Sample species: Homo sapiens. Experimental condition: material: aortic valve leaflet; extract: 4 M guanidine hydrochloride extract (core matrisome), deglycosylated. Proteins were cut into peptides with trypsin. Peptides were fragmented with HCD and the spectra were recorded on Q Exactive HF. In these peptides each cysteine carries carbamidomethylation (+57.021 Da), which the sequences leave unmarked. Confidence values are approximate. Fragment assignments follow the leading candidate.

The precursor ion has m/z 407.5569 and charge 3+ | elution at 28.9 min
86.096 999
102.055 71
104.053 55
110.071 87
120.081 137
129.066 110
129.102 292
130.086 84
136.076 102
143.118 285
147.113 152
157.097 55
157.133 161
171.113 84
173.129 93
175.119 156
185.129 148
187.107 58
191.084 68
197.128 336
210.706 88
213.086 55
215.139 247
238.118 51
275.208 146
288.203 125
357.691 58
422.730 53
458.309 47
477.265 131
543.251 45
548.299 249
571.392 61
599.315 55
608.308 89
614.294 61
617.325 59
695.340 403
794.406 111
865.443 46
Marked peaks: {"147.113": "y1", "275.208": "y2", "477.265": "y4", "608.308": "y5", "695.340": "y6", "794.406": "y7", "865.443": "y8", "129.102": "y1-H2O", "130.086": "y1-NH3", "187.107": "y3-NH3++", "102.055": "a1", "215.139": "a2", "143.118": "int. AV-CO", "157.133": "int. LA-CO", "171.113": "int. AV", "185.129": "int. LA", "86.096": "immonium L/I", "104.053": "immonium M"}
Suggested sequence: EILAVSMSDKK
Assignment confidence: 99%
Lower-ranked matches: n/a
Modified residues: none
Formula: C52H93N13O18S
Error: +0.5 ppm
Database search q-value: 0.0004
Protein: Complement C3 (C3, P01024)
Protein positions: 803-813
Protein's organism: Homo sapiens
Measured neutral mass: 1219.649 Da